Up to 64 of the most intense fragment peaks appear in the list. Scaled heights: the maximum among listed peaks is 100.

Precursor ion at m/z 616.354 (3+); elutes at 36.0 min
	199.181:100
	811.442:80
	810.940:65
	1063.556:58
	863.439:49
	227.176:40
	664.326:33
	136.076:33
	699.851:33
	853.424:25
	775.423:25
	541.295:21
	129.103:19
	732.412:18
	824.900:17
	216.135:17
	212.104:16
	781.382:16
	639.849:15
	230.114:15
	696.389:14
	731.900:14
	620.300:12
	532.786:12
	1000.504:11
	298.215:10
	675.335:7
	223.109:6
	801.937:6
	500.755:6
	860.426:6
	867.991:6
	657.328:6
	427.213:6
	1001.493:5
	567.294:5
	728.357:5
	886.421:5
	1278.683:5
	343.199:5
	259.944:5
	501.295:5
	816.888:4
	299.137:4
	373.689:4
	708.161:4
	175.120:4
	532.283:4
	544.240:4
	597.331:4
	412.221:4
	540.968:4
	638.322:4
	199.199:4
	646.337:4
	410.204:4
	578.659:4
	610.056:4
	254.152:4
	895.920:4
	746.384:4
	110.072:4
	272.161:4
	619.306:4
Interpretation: LIASALSKPLPHQEGASK
P(correct): 0.90
Modifications: none; Elemental formula: C82H139N23O25; Theoretical neutral mass: 1846.0312 Da; Source protein: Protein FAM217B (FAM217B, Q9NTX9); Organism: Homo sapiens
Explained peaks:
- y6, 619.306
- y8, 853.424
- y8++, 427.213
- y10, 1063.556
- y10++, 532.283
- y12, 1278.683
- y12++, 639.849
- y13++, 696.389
- y14++, 731.900
- y15++, 775.423
- y16++, 810.940
- y17+++, 578.659
- b2, 227.176
- b3, 298.215
- y1-H2O, 129.103
- y2-H2O, 216.135
- y16-H2O++, 801.937
- a2, 199.181
- ASA-H2O internal, 212.104
- ASA internal, 230.114
- IAS-H2O internal, 254.152
- IAS internal, 272.161
- IASA internal, 343.199
- immonium H, 110.072
- y16++ isotope, 811.442

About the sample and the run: The sample was prepared from Homo sapiens. Proteolytic enzyme: trypsin. Ions fragmented via HCD.